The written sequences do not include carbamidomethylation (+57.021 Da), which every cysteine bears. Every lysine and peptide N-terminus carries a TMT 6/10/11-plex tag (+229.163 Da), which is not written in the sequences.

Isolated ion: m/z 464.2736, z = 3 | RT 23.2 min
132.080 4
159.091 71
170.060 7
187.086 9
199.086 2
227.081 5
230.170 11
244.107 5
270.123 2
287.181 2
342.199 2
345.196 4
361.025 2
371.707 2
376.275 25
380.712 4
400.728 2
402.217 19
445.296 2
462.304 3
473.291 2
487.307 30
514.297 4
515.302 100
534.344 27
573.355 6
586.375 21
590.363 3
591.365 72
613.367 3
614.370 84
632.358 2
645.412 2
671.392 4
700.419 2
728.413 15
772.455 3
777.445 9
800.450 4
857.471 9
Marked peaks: 376.275 is y1; 534.344 is y3; 591.365 is y4; 777.445 is y5; 345.196 is b1; 402.217 is b2; 515.302 is b3; 614.370 is b4; 800.450 is b5; 857.471 is b6; 445.296 is y2-H2O; 573.355 is y4-H2O; 287.181 is y4-H2O++; 380.712 is y5-NH3++; 487.307 is a3; 586.375 is a4; 772.455 is a5; 244.107 is internal WG; 159.091 is imm. W; 230.170 is whole tag
Peptide call: DGLVWGASK (99%)
Error: -2.3 ppm | Explained intensity: 87% | From protein: Elongation factor 1-beta (CTHT_0047780, G0SAU1) | Location: 169-177 | Organism: Chaetomium thermophilum | Order not shown by the fragments: A7-S8

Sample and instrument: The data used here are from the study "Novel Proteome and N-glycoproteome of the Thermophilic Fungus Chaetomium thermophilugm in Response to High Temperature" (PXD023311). The sample originates from Thermochaetoides thermophila. Conditions of this sample: strain: CGMCC 3.17990; material: mycelium; medium: CCM medium; time: 3 days growth; temperature: 30, 50 and 55 °C mixed in one TMT set; fraction: 10. Protein cleavage by trypsin. For these measurements the instrument was Q Exactive Plus and fragmentation was done by HCD.